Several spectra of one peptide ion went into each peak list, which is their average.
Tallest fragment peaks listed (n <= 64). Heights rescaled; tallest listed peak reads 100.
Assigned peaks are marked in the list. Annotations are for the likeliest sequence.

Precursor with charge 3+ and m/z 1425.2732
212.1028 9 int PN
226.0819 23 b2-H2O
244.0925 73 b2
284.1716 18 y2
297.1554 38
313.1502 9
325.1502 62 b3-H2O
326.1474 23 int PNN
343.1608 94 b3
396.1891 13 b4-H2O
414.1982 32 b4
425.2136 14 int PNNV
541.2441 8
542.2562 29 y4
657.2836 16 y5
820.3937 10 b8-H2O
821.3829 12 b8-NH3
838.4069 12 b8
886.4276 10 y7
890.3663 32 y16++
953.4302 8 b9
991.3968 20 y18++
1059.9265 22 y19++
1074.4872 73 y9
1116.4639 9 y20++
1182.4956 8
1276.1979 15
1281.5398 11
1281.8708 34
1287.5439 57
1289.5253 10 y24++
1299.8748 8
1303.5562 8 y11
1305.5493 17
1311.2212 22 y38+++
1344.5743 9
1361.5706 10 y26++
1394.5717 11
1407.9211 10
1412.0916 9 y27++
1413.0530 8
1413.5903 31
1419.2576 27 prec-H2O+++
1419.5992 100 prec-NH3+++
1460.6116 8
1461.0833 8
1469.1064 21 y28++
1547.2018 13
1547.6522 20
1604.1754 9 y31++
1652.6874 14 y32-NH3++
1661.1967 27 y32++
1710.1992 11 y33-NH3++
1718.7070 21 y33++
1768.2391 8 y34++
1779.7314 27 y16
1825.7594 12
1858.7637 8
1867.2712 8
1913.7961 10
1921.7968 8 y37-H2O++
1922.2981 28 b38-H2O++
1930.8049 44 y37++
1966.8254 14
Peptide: ENVAPNNVDNNGVNTGSGGTMLHSDGSSMNNDGMTKDEEHK, 0.99
Chemical formula: C167H265N55O71S3
Calculated monoisotopic mass: 4272.7979 Da
From protein: Uncharacterized protein YbgS (ybgS, P0AAV6)
Taxon: Escherichia coli

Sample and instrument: Sampled organism(s): Escherichia coli. For these spectra the fragmentation method was HCD.